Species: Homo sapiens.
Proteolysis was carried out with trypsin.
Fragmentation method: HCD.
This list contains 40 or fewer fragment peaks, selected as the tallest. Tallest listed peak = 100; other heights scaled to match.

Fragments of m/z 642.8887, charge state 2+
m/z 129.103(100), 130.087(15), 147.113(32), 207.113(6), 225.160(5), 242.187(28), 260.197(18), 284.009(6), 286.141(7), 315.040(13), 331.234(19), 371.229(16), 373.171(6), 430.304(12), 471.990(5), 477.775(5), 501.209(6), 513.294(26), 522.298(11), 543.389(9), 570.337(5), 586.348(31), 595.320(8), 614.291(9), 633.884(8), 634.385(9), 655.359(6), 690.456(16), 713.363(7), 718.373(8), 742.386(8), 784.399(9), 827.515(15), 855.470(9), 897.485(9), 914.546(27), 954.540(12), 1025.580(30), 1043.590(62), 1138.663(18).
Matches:
* LKESHFIVALK | 99%
Modified residues: none
Calculated monoisotopic mass: 1283.7602 Da
Precursor error: +2.1 ppm
Share of listed intensity explained: 85%
Backbone bonds with an ion: 10 of 10
Protein match: Aurora kinase C (AURKC, Q9UQB9)
Position in protein: 62-72
Residues whose order the peaks leave open: none
Marked peaks: {"y1-H2O": 129.103, "y1-NH3": 130.087, "y1": 147.113, "b2-NH3": 225.160, "b2": 242.187, "y2": 260.197, "y3": 331.234, "b3": 371.229, "y4": 430.304, "b8++": 477.775, "internal ESHF": 501.209, "b9++": 513.294, "y9++": 522.298, "y5": 543.389, "y10++": 586.348, "b5": 595.320, "p-H2O++": 633.884, "p-H2O++ 13C": 634.385, "y6": 690.456, "b6": 742.386, "y7": 827.515, "b7": 855.470, "y8": 914.546, "b8": 954.540, "b9": 1025.580, "y9": 1043.590, "b10": 1138.663}